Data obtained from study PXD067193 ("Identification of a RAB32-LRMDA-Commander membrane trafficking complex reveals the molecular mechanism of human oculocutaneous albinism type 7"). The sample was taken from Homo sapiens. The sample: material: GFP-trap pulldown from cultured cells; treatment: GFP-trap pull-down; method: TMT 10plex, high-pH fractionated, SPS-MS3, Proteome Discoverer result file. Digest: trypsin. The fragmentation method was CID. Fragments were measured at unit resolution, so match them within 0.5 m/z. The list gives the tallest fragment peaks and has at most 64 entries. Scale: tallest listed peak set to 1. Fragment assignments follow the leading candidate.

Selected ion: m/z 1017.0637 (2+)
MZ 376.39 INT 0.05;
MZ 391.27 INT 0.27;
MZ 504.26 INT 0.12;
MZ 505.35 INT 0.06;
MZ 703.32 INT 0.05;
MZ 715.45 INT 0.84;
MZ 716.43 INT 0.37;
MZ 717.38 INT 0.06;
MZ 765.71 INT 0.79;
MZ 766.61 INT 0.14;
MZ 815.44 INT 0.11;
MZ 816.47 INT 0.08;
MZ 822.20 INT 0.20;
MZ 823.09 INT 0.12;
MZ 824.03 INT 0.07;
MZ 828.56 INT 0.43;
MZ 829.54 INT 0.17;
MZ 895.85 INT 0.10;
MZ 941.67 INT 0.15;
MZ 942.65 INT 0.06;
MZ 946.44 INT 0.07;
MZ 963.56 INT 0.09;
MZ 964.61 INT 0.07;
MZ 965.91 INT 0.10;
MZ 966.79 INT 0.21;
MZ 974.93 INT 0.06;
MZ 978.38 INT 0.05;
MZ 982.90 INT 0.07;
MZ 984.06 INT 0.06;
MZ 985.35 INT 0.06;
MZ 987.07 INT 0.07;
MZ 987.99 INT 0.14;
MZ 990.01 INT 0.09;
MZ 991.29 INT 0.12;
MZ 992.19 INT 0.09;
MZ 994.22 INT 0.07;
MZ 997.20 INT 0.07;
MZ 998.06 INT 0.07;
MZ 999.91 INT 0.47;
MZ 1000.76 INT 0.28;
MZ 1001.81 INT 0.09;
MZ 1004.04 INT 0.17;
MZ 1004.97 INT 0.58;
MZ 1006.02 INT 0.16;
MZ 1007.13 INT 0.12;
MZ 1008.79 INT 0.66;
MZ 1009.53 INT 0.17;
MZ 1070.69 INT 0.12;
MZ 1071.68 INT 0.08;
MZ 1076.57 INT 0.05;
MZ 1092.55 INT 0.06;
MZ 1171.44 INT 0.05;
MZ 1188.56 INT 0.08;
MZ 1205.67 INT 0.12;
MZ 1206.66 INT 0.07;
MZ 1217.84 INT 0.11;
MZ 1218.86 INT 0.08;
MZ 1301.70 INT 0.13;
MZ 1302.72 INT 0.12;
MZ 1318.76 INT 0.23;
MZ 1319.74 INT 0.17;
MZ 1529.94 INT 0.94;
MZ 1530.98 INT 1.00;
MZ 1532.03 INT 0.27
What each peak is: 376.39 -> y1 | 391.27 -> b3 | 504.26 -> b4 | 505.35 -> y2 | 715.45 -> y4 | 716.43 -> y4 13C | 765.71 -> y11^2 | 816.47 -> b7 | 822.20 -> y12^2 | 828.56 -> y5 | 829.54 -> y5 13C | 895.85 -> y13^2 | 941.67 -> y6 | 942.65 -> y6 13C | 946.44 -> b8-17 | 963.56 -> b8 | 964.61 -> b8 13C | 1070.69 -> y7 | 1071.68 -> y7 13C | 1092.55 -> b9 | 1188.56 -> b10-17 | 1205.67 -> b10 | 1206.66 -> b10 13C | 1217.84 -> y8 | 1218.86 -> y8 13C | 1301.70 -> b11-17 | 1302.72 -> b11-17 13C | 1318.76 -> b11 | 1319.74 -> b11 13C | 1529.94 -> y11 | 1530.98 -> y11 13C
Putative IDs:
1. NEFIPTNFEILPLEK[+229.1629] (0.99)
Calculated mass: 2032.1084 Da
Mass error: +2.2 ppm
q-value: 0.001
Protein: Insulin-degrading enzyme (IDE, P14735)
Protein positions: 528-542
Order taken from the database: N1-E2, P5-N7, P12-L13